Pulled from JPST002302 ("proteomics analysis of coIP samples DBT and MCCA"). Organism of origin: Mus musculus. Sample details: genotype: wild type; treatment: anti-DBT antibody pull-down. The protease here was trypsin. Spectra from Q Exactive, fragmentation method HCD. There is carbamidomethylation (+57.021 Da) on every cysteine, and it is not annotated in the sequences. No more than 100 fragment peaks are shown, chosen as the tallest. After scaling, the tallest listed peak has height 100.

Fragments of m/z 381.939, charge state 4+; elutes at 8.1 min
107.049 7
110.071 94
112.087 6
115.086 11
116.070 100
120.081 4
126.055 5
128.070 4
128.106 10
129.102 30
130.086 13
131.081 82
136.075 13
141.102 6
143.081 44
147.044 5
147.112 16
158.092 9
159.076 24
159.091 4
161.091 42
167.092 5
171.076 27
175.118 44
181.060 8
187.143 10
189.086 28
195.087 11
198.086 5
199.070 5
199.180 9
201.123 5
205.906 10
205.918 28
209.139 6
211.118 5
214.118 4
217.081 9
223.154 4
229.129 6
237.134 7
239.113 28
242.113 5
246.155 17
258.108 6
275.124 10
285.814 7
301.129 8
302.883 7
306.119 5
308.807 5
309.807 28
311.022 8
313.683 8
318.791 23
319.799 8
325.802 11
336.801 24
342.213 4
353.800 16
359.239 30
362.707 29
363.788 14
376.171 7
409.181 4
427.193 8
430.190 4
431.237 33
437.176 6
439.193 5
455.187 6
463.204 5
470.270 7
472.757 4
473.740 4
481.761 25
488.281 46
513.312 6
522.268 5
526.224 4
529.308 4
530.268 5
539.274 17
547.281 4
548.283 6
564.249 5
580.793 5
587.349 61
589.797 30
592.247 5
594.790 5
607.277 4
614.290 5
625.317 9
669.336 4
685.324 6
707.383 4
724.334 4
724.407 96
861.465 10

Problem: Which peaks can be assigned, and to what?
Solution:
  724.41 y6
  110.07 imm H
  131.08 internal-SA-CO
  587.35 y5
  488.28 y4
  175.12 y1
  161.09 a2
  431.24 y7++
  589.80 y10++
  359.24 y3
  362.71 y6++
  189.09 b2
  239.11 internal-TH
  171.08 b2-H2O
  481.76 y8++
  159.08 internal-SA
  539.27 y9++
  246.16 y2
  861.47 y7
  275.12 internal-HH
  158.09 y1-NH3
  217.08 internal-TD
  625.32 y11++
  376.17 internal-THH
  470.27 y4-H2O
  237.13 internal-HV
  229.13 y2-NH3
  209.14 internal-HV-CO
  455.19 internal-TDTH
  258.11 b3-H2O
  112.09 imm R-NH3
  530.27 y9-H2O++
  211.12 internal-TH-CO
  580.79 y10-H2O++
  199.07 internal-TD-H2O
  472.76 y8-H2O++
  342.21 y3-NH3
  707.38 y6-NH3
  430.19 b5-H2O

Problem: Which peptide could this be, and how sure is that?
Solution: STSATDTHHVELAR
P(correct): 99%

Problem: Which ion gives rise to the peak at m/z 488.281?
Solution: The peak at m/z 488.281 is assigned to y4, which represents the last 4 residues (ELAR), charge 1+.

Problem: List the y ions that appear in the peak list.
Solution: y1, y2, y3, y4, y5, y6, y7, y8, y9, y10 and y11.

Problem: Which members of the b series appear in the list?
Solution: b2.

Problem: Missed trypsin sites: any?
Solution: Zero missed sites.